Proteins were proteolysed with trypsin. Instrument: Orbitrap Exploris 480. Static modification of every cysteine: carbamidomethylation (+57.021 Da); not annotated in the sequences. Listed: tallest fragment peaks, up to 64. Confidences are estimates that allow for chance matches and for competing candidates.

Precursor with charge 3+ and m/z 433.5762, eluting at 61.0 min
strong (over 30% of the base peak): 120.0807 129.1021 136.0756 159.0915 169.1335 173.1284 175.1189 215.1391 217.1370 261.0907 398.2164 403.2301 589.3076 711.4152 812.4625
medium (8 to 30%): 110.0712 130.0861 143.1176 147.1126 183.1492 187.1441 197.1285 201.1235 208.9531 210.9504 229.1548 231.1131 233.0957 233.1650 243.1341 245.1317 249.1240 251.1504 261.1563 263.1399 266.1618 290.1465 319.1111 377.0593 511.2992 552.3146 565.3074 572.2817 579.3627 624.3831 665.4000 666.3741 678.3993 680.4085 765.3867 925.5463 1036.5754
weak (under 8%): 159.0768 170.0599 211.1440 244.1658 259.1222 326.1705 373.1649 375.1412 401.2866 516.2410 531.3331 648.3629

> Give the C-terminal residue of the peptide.
Asparagine (N)

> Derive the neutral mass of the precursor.
1297.707 Da. Working: subtract the proton mass 1.00728 from the m/z, then multiply by 3.

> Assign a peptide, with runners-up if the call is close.
LMEITSLLHKN
Estimated probability: 0.99

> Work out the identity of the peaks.
imm H 110.0712, a2 217.1370, b2 245.1317, y2 261.1563, y3 398.2164, y4 511.2992, y5 624.3831, y6 711.4152, y7 812.4625, y8 925.5463, y9-H2O 1036.5754

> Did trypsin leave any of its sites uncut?
Missed sites: 1, after K10.